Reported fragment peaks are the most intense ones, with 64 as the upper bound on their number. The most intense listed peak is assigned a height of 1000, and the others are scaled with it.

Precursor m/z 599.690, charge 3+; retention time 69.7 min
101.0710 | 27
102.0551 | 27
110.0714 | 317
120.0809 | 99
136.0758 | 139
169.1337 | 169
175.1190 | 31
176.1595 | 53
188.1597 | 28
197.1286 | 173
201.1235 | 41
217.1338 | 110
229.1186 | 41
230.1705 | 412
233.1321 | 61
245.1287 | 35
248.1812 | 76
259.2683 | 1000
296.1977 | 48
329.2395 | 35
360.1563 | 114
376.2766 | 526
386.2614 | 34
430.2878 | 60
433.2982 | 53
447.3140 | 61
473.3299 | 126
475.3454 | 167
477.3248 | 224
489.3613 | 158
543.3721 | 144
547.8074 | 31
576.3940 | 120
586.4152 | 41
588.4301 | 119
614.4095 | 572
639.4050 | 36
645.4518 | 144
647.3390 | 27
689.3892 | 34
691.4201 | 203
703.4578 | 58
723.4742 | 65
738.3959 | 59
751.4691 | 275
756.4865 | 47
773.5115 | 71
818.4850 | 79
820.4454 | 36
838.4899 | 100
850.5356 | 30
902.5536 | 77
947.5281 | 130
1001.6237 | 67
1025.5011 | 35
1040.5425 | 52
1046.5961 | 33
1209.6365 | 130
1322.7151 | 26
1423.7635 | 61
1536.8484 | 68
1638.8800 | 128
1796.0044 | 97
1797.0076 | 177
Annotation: y1 (376.2766), y2 (475.3454), y3 (588.4301), y4 (703.4578), y5 (818.4850), y6 (947.5281), y7 (1046.5961), b1 (329.2395), b2 (430.2878), b3 (543.3721), b4 (614.4095), b5 (751.4691), b6 (850.5356), b8(2+) (547.8074), b9 (1209.6365), b10 (1322.7151), a4 (586.4152), a5 (723.4742), E immonium (102.0551), H immonium (110.0714), tag ion (230.1705)
Proposed sequence: [TMT6plex]-VTIAHVEDDIVK[TMT6plex] (0.99)
Mods: a TMT 6/10/11-plex tag on the N-terminus and a TMT 6/10/11-plex tag on K12; Formula: C75[13C]8H139N17[15N]2O24; Cleavages seen: 11 of 11; Stretches of unproven order: none

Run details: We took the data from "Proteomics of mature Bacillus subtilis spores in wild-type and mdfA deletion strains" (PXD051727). This one is from Bacillus subtilis PY79. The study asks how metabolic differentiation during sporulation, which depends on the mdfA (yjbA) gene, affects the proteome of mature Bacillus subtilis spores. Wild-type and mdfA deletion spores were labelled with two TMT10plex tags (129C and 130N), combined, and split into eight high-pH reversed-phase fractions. The sample: strain: PY79; material: mature spores; extract: high pH reversed-phase peptide fraction; fraction: 3. Digestion of the proteins employed trypsin. What were the spectra measured on? Orbitrap Fusion.